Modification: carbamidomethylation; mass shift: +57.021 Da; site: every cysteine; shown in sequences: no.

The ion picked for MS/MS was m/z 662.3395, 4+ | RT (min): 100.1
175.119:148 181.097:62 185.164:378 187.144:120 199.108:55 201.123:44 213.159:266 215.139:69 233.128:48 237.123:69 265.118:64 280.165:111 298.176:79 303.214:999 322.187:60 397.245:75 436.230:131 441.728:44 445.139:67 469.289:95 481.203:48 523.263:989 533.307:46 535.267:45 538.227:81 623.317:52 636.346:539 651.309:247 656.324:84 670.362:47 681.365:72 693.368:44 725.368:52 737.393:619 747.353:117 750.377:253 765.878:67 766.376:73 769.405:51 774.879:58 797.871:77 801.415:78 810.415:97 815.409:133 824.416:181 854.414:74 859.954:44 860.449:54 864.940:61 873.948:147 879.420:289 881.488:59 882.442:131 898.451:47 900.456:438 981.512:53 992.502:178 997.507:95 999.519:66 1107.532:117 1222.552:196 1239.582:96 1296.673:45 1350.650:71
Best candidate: VEN(deam)HGLVELDDKPTVVYTISNFR (95%)
Mods: deamidation on N3; Chemical formula: C118H184N30O39; Calculated mass: 2645.3337 Da; Intensity explained: 73%; Bonds covered: 18 of 22; Observed mass: 2645.329 Da
Fragment annotation: 523.263 y4; 737.393 y6; 636.346 y5; 900.456 y7; 185.164 int. LV-CO; 879.420 b8; 213.159 int. LV; 750.377 b7; 651.309 b6; 1222.552 b11; 824.416 b15^2; 992.502 b9; 175.119 y1; 873.948 b16^2; 815.409 b15-H2O^2; 436.230 y3; 882.442 y7-H2O; 187.144 int. TI-CO; 1107.532 b10; 280.165 int. PTV-H2O; 538.227 b5; 298.176 int. PTV; 397.245 int. PTVV; 766.376 b14-H2O^2+i; 1350.650 b12; 237.123 int. YT-CO; 215.139 int. TI; 765.878 b14-H2O^2; 999.519 y8; 265.118 int. YT; 181.097 int. PT-H2O; 864.940 b16-H2O^2; 322.187 y2; 774.879 b14^2; 199.108 int. PT; 981.512 y8-H2O; 623.317 a6; 481.203 b4; 201.123 a2; 441.728 y7-H2O^2

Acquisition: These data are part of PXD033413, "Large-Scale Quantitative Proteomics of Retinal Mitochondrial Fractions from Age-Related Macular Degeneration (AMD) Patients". Organism of origin: Homo sapiens. Sample conditions: material: retinal pigment epithelium, organelle-enriched fraction; clinical group: early AMD (Minnesota Grading System stage 2). The proteins underwent trypsin digestion. The instrument in this experiment was Orbitrap Fusion Lumos.